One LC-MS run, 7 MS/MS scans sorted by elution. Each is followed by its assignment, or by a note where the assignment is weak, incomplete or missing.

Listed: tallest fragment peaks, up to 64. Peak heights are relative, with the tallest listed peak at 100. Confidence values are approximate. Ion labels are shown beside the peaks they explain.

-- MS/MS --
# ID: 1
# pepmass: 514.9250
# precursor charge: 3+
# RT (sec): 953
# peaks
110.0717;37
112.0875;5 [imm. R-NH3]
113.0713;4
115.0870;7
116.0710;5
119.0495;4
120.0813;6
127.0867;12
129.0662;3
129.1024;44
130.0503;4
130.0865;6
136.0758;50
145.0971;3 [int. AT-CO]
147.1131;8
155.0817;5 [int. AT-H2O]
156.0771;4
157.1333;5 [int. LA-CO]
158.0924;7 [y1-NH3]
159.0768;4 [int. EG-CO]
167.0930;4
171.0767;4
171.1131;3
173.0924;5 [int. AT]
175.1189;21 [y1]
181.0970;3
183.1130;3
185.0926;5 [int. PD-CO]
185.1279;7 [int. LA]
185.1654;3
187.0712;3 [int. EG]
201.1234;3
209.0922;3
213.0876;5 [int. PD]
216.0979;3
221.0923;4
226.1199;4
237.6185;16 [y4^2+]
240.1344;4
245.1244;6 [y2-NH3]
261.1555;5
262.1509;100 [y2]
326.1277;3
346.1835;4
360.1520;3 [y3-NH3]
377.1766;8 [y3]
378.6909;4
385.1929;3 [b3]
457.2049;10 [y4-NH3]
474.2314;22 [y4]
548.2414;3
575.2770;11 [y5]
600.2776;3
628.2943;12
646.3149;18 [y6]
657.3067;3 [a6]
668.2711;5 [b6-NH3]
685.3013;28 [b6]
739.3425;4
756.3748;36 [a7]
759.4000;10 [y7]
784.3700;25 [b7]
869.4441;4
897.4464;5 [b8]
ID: NNRNEGVLATPDSR
How sure: high, 99%
Other contenders: -
Monoisotopic mass: 1541.7546 Da
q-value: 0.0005
Observed mass: 1541.753 Da

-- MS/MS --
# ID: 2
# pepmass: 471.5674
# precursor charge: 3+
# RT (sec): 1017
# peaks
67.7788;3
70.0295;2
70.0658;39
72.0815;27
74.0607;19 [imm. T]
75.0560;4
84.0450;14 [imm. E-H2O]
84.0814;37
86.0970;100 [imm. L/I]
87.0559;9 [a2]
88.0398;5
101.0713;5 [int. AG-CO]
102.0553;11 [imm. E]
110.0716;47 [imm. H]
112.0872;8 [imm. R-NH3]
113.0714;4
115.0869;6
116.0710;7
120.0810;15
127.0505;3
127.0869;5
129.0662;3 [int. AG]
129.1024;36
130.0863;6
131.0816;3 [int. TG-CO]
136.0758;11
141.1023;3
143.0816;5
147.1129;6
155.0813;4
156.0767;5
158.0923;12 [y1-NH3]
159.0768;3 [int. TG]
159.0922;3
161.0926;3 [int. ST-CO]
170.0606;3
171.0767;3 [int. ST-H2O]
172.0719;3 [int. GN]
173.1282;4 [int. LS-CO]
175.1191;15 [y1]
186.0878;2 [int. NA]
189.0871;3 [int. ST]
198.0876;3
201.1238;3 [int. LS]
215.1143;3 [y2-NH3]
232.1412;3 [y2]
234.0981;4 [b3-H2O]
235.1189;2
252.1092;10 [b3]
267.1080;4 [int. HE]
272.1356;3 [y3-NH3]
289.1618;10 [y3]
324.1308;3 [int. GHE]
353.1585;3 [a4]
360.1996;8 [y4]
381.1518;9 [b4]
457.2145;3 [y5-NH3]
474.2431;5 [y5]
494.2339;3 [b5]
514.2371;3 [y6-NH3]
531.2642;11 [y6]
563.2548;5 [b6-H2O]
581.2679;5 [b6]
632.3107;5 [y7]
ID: GGHELSLSTGNAGGR
How sure: high, 99%
Other contenders: -
Monoisotopic mass: 1411.6804 Da
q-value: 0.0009
Observed mass: 1411.680 Da

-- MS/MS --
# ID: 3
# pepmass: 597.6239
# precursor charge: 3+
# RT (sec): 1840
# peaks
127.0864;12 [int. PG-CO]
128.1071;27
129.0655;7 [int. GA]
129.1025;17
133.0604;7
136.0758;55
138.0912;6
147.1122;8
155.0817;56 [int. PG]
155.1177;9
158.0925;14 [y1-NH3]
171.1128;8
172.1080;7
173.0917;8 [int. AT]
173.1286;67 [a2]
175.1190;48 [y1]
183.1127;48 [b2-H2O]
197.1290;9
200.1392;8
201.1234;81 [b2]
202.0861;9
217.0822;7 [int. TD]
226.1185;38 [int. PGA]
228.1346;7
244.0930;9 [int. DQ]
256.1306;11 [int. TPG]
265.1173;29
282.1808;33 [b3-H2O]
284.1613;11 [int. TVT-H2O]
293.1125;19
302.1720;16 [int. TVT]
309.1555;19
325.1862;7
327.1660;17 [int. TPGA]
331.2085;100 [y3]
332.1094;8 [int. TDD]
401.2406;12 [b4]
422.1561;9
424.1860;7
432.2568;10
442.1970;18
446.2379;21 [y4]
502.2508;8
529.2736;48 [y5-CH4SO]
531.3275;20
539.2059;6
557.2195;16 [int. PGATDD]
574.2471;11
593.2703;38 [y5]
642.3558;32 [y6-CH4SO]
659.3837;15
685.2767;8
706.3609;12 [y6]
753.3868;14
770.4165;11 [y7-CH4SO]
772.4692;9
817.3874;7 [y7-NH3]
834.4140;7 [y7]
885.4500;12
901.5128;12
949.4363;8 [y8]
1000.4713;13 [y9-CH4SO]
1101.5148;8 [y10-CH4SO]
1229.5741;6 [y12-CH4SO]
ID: VTVTPGATDDQIM(ox)DGVR
How sure: high, 99%
Other contenders: -
Monoisotopic mass: 1789.8516 Da
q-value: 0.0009
Observed mass: 1789.850 Da
Probably co-isolated: YEELQVTVGR (2+), giving 293.1125 (b2), 422.1561 (b3), 432.2568 (y4), 531.3275 (y5), 659.3837 (y6), 772.4692 (y7), 901.5128 (y8)

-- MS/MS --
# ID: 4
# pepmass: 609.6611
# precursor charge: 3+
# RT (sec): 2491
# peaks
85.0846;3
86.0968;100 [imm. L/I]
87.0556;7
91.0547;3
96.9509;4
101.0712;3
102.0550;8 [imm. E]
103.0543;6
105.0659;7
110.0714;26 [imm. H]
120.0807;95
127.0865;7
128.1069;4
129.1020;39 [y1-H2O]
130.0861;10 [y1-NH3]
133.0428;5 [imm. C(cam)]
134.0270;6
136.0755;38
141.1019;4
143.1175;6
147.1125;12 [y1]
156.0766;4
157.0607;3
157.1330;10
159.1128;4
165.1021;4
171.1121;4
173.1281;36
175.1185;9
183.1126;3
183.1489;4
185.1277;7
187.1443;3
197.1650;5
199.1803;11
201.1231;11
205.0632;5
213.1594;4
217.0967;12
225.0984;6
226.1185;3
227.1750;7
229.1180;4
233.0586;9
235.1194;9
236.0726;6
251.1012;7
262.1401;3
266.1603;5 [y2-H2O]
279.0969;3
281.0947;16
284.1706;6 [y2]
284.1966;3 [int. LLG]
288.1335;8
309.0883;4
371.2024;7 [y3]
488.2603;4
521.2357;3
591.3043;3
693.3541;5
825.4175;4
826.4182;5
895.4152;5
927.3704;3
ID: KVLLLGLSC(cam)DDLESHK
How sure: low, 60%
Other contenders: -
Observed mass: 1825.961 Da

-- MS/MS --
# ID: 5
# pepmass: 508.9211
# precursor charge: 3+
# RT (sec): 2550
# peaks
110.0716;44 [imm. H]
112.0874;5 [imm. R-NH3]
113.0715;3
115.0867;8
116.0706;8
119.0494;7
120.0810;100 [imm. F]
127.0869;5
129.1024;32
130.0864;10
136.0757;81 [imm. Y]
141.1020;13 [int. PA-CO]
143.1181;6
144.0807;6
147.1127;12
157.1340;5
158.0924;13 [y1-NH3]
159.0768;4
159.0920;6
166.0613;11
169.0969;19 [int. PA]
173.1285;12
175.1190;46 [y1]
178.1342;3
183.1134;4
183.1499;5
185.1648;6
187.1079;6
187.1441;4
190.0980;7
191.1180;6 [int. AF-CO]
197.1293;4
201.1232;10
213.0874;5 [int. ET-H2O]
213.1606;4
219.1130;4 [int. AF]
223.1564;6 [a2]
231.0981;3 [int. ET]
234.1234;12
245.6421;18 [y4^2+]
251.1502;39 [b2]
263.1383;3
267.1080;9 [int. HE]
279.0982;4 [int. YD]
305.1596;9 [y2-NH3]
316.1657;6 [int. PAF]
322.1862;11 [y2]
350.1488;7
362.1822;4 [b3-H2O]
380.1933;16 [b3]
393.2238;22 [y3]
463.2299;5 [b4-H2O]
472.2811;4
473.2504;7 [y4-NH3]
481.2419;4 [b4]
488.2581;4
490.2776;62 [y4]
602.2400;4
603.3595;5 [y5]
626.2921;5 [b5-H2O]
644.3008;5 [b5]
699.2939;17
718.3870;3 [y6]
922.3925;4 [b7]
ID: LHETYYDIPAFR
How sure: high, 99%
Other contenders: -
Monoisotopic mass: 1523.7409 Da
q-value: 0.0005
Observed mass: 1523.741 Da

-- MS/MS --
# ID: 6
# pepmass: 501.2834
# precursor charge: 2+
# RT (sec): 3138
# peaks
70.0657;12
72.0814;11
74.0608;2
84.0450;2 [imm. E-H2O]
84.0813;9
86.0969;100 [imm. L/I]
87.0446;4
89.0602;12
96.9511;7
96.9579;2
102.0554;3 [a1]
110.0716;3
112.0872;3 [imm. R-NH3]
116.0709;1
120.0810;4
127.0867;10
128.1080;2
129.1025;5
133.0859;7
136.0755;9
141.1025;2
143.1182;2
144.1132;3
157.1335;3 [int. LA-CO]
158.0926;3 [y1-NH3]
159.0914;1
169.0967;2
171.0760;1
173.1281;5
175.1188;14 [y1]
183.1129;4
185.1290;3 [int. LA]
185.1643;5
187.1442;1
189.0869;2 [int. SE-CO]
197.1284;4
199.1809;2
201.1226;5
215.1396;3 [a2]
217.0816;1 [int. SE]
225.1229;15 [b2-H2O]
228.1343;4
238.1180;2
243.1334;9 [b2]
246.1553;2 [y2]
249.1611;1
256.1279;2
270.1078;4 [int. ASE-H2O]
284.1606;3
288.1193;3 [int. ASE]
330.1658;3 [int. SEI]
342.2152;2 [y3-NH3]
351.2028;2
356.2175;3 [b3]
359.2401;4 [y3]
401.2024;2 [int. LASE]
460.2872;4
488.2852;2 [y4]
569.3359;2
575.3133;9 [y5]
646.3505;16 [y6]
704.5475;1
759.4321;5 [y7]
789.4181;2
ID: (ac)-SLLASEIAR
How sure: high, 99%
Other contenders: -
Monoisotopic mass: 1000.5553 Da
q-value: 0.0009
Observed mass: 1000.552 Da

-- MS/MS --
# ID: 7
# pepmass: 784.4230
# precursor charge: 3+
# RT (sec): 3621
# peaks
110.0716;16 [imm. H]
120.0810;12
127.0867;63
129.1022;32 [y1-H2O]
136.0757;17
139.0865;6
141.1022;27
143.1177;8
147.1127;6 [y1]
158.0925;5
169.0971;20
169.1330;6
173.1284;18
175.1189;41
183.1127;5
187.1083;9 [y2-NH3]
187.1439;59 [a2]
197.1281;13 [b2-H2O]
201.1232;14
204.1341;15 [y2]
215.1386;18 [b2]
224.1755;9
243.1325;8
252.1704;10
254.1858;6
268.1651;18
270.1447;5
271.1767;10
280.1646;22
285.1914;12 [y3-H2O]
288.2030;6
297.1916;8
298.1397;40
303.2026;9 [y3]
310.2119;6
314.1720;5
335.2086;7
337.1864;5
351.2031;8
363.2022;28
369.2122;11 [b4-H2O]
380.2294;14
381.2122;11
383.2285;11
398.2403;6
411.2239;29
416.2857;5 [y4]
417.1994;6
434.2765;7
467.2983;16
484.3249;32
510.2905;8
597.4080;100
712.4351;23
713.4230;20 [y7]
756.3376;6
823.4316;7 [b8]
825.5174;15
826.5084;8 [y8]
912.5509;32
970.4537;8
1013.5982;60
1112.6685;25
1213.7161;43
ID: TLTAVHEAM(ox)LEDVVLPAEIVGK
How sure: fairly high, 90%
Other contenders: -
Monoisotopic mass: 2350.2454 Da
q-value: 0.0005
Observed mass: 2350.247 Da

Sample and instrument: Digestion of the proteins employed trypsin. Fragmentation technique: HCD.